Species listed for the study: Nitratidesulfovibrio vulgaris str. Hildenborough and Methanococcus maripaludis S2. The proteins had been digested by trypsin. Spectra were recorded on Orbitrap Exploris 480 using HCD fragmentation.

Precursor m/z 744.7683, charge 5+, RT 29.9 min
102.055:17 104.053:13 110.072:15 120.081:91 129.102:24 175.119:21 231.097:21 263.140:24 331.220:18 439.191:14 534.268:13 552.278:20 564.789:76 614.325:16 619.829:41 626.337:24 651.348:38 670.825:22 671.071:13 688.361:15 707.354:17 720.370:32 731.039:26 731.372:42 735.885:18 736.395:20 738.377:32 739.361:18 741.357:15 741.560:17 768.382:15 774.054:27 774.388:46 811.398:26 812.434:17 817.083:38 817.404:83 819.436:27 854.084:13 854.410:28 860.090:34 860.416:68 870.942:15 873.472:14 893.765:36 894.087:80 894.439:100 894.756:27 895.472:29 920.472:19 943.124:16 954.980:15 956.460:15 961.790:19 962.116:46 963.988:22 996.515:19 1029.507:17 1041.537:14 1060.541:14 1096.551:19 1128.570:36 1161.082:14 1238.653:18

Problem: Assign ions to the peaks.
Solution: 175.119 (y1); 626.337 (y5); 812.434 (y7); 1238.653 (y11); 619.829 (y11++); 688.361 (y12++); 873.472 (y15++); 1060.541 (y18++); 707.354 (y18+++); 731.039 (y19+++); 774.054 (y20+++); 860.090 (y22+++); 893.765 (y23+++); 961.790 (y25+++); 439.191 (b4); 552.278 (b5); 651.348 (b6); 738.377 (b7); 1041.537 (b10); 860.416 (b23+++); 534.268 (b5-H2O); 720.370 (b7-H2O); 819.436 (b8-H2O); 741.357 (prec-NH3^5); 102.055 (Imm-E); 104.053 (Imm-M); 110.072 (Imm-H); 120.081 (Imm-F); 731.372 (y19+++ 13C); 741.560 (prec-NH3^5 13C); 774.388 (y20+++ 13C); 962.116 (y25+++ 13C)

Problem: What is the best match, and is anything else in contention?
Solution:
1. AEHTLVSVGFTEEEAENMLEKHPSELSVGEKHR (0.99)

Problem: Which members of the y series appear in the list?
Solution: y1, y5, y7, y11, y12, y15, y18, y19, y20, y22, y23 and y25.

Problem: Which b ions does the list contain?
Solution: b4, b5, b6, b7, b10 and b23.

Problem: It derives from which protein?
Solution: Methyl coenzyme M reductase, component A2 (atwA, Q6LZK7, Methanococcus maripaludis), residues 404 to 436.